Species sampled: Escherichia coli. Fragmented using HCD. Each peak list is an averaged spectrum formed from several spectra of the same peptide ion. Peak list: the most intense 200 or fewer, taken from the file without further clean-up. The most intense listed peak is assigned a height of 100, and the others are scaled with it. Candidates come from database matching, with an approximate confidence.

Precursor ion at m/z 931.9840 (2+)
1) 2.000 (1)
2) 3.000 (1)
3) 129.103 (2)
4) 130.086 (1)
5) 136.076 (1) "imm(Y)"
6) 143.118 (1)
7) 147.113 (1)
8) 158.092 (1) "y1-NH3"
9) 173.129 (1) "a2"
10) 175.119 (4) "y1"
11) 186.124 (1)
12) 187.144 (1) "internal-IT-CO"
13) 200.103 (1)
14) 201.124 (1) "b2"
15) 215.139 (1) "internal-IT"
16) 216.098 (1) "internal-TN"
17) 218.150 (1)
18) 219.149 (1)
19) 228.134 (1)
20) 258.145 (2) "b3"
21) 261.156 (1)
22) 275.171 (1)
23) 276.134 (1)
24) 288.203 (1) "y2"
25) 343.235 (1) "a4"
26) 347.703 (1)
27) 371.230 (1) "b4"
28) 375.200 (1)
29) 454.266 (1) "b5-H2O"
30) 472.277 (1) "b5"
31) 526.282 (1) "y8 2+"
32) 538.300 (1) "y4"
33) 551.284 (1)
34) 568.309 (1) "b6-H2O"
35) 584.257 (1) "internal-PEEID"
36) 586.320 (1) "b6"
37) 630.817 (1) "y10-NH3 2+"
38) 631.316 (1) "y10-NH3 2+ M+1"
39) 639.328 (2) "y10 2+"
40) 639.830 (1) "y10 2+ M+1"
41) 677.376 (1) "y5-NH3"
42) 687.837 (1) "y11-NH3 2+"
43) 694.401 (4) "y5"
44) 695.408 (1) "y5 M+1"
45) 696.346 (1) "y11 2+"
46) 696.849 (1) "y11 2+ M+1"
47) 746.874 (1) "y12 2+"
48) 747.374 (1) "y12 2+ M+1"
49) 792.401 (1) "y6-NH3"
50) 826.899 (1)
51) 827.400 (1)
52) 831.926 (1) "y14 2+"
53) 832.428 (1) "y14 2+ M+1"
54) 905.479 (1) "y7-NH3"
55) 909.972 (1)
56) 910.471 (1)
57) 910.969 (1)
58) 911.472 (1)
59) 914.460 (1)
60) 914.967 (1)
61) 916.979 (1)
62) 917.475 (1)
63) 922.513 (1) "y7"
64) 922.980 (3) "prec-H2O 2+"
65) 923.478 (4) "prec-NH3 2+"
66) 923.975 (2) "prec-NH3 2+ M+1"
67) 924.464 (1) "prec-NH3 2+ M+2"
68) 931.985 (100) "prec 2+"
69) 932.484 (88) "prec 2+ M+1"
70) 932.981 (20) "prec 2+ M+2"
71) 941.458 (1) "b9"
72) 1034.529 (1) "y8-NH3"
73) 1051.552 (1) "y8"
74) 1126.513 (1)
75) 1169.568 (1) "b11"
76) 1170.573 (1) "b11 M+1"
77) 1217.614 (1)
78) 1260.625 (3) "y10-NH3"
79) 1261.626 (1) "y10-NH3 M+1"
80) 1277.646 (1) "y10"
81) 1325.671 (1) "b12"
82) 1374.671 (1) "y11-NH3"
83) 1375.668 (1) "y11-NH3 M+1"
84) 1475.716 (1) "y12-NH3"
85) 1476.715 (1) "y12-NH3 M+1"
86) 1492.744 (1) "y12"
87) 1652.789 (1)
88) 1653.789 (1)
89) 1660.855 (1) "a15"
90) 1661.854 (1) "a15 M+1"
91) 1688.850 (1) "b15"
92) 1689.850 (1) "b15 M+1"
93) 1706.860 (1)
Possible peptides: {"SLGITNPEEIDRYSLR": "99%"}
Elemental formula: C80H131N23O28
Calculated mass: 1861.9534 Da
Bonds covered: 11 of 15
From protein: UPF0325 protein YaeH (yaeH, P62768)
Residues: 7-22
Order taken from the database: S1-L2, P7-E8, I10-D11, Y13-S14